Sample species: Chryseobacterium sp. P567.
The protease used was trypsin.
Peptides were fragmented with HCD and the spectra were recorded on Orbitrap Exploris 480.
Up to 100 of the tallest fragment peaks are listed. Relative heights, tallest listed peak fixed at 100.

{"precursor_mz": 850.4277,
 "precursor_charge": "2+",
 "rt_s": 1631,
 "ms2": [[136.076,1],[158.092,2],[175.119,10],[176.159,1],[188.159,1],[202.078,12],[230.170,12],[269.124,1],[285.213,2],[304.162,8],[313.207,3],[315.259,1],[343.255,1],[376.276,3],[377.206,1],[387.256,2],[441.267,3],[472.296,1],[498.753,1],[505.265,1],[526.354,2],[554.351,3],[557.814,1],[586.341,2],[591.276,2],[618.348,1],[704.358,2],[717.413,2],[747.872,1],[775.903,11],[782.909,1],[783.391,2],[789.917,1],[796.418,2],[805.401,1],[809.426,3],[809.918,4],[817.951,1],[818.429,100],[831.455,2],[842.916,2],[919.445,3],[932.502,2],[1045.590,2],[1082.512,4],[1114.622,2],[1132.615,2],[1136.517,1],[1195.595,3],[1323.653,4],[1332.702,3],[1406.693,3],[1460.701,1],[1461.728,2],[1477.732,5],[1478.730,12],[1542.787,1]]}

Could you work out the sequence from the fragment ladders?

The neutral mass of the precursor (m/z 850.4277, 2+) is 1698.841 Da.

For the y series, read from the C-terminus and start from water plus a proton (19.018):
y1 175.119: +156.101 = R
y2 304.162: +129.043 = E
y 591.276: +287.114 = a mass that would fit T + W
y 704.358: +113.082 = L/I
y 805.401: +101.043 = T
y 919.445: +114.044 = N
y 1082.512: +163.067 = Y
y 1195.595: +113.083 = L/I
y 1323.653: +128.058 = Q
The gap from the last y ion to the whole peptide (MH+) is 376.20, which corresponds to M(+15.99) with the terminal +229.16

b series from the N-terminal end, starting value H+ (1.007):
b1 377.206: +376.199 = M(+15.99) with the terminal +229.16
b2 505.265: +128.059 = Q
b3 618.348: +113.083 = L/I

What the steps support is (+229.16)-M(+15.99)QLYNTL<gap 287.114>ER; they leave the rest open. Each L may be isoleucine.

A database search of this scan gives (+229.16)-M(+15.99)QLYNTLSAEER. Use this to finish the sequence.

- SAE: calculated 287.112, observed 287.114
Peptide mass: 1698.845 Da (calculated).

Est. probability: 0.99
Fragment matches: 136.08 immonium Y, 158.09 y1-NH3, 175.12 y1, 230.17 tag ion, 304.16 y2, 377.21 b1, 441.27 b2-CH4SO, 505.27 b2, 554.35 b3-CH4SO, 591.28 y5, 618.35 b3, 704.36 y6, 717.41 b4-CH4SO, 805.40 y7, 818.43 precursor-CH4SO^2, 831.46 b5-CH4SO, 919.45 y8, 932.50 b6-CH4SO, 1045.59 b7-CH4SO, 1082.51 y9, 1132.62 b8-CH4SO, 1195.60 y10, 1323.65 y11, 1332.70 b10-CH4SO